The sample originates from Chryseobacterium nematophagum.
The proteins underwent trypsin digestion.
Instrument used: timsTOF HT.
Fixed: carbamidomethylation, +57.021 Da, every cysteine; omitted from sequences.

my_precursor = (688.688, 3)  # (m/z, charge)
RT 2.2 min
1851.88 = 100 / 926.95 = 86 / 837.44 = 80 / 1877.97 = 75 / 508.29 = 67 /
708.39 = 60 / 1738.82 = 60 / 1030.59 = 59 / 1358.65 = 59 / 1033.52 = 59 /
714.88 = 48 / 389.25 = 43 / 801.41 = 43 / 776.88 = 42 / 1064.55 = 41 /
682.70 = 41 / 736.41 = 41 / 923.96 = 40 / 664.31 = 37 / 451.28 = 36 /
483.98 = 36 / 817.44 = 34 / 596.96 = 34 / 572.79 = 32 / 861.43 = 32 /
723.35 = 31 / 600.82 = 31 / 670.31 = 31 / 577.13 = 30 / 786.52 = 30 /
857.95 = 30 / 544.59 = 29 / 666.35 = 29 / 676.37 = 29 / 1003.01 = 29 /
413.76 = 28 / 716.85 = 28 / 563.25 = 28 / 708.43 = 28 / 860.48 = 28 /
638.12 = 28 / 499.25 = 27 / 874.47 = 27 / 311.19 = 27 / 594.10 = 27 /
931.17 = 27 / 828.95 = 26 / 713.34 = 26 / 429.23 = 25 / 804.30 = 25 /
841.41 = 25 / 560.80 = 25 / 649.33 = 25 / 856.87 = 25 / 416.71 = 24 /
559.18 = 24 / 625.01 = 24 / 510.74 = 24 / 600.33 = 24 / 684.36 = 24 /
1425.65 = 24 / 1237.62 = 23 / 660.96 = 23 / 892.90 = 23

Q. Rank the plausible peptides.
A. IVLWAHENTYESIFVSR [very strong, 99%]

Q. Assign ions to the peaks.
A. {"y4": 508.29, "y5++": 311.19, "y6": 708.39, "y7": 837.44, "y13++": 776.88, "y14": 1738.82, "y15": 1851.88, "b9": 1064.55, "y11-NH3++": 664.31, "b11-NH3++": 670.31, "b12-H2O": 1425.65, "b12-H2O++": 713.34}

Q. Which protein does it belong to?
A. histidine kinase (D1632_07110, A0A3M7LDX6), residues 371 to 387.